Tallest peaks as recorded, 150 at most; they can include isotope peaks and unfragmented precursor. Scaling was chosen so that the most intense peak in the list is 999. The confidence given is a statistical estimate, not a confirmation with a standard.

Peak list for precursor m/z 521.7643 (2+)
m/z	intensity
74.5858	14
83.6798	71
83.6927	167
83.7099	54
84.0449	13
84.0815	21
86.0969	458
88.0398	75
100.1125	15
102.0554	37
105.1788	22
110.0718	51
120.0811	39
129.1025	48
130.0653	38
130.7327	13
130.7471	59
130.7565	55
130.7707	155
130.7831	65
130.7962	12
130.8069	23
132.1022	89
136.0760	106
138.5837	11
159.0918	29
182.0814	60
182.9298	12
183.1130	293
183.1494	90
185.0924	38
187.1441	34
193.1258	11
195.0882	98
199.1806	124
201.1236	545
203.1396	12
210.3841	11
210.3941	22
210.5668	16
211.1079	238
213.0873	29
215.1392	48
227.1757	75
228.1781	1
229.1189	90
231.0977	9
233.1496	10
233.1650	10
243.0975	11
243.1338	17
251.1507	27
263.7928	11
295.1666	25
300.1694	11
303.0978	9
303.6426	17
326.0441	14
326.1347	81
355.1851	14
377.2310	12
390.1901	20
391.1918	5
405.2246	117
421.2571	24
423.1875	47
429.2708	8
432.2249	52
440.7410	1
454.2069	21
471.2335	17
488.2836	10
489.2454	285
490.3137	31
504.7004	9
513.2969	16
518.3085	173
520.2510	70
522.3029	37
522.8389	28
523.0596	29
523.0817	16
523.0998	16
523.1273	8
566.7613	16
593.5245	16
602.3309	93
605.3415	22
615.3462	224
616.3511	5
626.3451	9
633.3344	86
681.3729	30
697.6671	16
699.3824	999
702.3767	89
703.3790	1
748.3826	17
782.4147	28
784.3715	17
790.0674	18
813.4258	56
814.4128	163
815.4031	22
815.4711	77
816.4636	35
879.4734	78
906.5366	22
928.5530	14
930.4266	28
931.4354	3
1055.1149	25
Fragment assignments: y1 (182.0814), y2 (295.1666), y3 (432.2249), y4 (489.2454), y5 (602.3309), y6 (699.3824), y7 (814.4128), b2 (229.1189), y4-H2O (471.2335), b2-H2O (211.1079), b3-H2O (326.1347), b4-H2O (423.1875), a1 (102.0554), a2 (201.1236), internal-DP-CO (185.0924), internal-GH (195.0882), internal-DP (213.0873), internal-HL (251.1507), internal-PIGH (405.2246), internal-IGHL (421.2571), internal-PIGHL (518.3085), immonium E-H2O (84.0449), immonium L/I (86.0969), immonium D (88.0398), immonium H (110.0718), immonium Y (136.0760)
Rank 1: EVDPIGHLY
Chance of being right: 99%
Calculated mass: 1041.5131 Da; Precursor mass error: +0.9 ppm; Neutral mass: 1041.514 Da; Order not shown by the fragments: E1-V2

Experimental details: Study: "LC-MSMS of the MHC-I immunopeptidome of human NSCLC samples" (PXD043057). The biological material was derived from Homo sapiens. Recorded for this sample: material: lung tumor tissue; clinical group: non-small cell lung carcinoma; extract: MHC class I immunoprecipitation (W6/32), eluted peptides. Was there a digestion step? No, the peptides were measured without protease treatment. Source instrument: orbitrap.